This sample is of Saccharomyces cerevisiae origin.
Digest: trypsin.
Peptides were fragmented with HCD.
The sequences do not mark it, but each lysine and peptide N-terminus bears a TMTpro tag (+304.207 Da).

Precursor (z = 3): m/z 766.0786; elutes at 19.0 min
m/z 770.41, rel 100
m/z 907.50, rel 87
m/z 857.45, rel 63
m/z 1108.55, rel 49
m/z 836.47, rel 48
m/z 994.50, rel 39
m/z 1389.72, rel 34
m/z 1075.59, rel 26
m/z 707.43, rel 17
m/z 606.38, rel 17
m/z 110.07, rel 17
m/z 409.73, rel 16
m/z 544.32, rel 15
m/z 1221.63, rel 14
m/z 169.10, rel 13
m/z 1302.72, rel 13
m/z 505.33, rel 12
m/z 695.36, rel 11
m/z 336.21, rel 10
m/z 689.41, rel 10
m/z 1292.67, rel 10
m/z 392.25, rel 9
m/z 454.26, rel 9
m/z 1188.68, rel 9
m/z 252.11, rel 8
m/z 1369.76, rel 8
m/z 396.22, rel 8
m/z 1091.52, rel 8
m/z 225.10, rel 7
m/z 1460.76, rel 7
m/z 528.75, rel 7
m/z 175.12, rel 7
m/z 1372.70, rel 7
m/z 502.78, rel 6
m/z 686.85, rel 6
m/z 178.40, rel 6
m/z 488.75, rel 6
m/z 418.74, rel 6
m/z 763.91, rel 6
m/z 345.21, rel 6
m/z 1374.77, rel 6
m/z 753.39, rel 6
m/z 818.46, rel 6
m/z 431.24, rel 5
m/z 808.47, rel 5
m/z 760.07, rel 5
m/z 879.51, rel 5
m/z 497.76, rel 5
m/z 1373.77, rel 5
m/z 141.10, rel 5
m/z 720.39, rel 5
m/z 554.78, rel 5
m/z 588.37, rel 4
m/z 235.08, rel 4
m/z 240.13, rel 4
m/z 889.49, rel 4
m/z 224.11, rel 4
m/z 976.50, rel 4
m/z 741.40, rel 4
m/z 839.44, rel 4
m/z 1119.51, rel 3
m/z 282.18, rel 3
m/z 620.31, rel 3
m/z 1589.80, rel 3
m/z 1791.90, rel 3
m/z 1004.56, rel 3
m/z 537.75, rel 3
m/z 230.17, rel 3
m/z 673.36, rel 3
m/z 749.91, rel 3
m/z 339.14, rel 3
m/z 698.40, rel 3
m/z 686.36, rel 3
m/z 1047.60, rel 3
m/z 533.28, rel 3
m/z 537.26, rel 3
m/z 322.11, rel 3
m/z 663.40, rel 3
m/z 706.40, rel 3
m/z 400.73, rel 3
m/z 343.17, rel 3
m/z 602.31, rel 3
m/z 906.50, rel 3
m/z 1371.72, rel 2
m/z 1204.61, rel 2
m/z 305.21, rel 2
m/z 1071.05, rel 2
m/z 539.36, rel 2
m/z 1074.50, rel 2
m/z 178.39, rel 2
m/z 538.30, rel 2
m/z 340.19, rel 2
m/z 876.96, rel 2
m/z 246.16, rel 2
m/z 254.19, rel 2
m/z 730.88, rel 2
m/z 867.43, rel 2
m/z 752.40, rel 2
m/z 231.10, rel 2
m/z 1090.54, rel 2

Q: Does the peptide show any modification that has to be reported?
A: No, none to report.

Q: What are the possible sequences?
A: SITTEAPAINHSPELANAR, 99%

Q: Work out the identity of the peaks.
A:
* 770.41 = y7+
* 907.50 = b6+
* 857.45 = y8+
* 1108.55 = y10+
* 836.47 = b5+
* 994.50 = y9+
* 1389.72 = y13+
* 1075.59 = b8+
* 707.43 = b4+
* 606.38 = b3+
* 110.07 = immonium H
* 544.32 = y5+
* 1221.63 = y11+
* 169.10 = int AP
* 1302.72 = b10+
* 505.33 = b2+
* 695.36 = y13++
* 689.41 = b4-H2O+
* 1292.67 = y12+
* 392.25 = b1+
* 1188.68 = b9+
* 252.11 = int NH
* 396.22 = int PAIN
* 1091.52 = y10-NH3+
* 225.10 = int HS
* 1460.76 = y14+
* 175.12 = y1+
* 1372.70 = y13-NH3+
* 686.85 = y13-NH3++
* 488.75 = y9-H2O++
* 763.91 = b12++
* 753.39 = y7-NH3+
* 818.46 = b5-H2O+
* 431.24 = y4+
* 808.47 = a5+
* 760.07 = prec-H2O+++
* 879.51 = a6+
* 497.76 = y9++
* 141.10 = int AP-CO
* 720.39 = b11++
* 554.78 = y10++
* 588.37 = b3-H2O+
* 240.13 = int APA
* 889.49 = b6-H2O+
* 224.11 = int NH-CO
* 976.50 = y9-H2O+
* 839.44 = y8-H2O+
* 282.18 = int PAI
* 620.31 = int PAINHS
* 1589.80 = y15+
* 1791.90 = y17+
* 1004.56 = b7+
* 673.36 = y6+
* 339.14 = int NHS
* 686.36 = y13-H2O++
* 1047.60 = a8+
* 533.28 = int PAINH
* 343.17 = y3-NH3+
* 602.31 = y11-H2O++
* 1371.72 = y13-H2O+
* 1204.61 = y11-NH3+
* 305.21 = cleaved tag
* 340.19 = int PEL
* 876.96 = b14++
* 246.16 = y2+
* 730.88 = y14++
* 752.40 = y7-H2O+
* 231.10 = int TE
* 1090.54 = y10-H2O+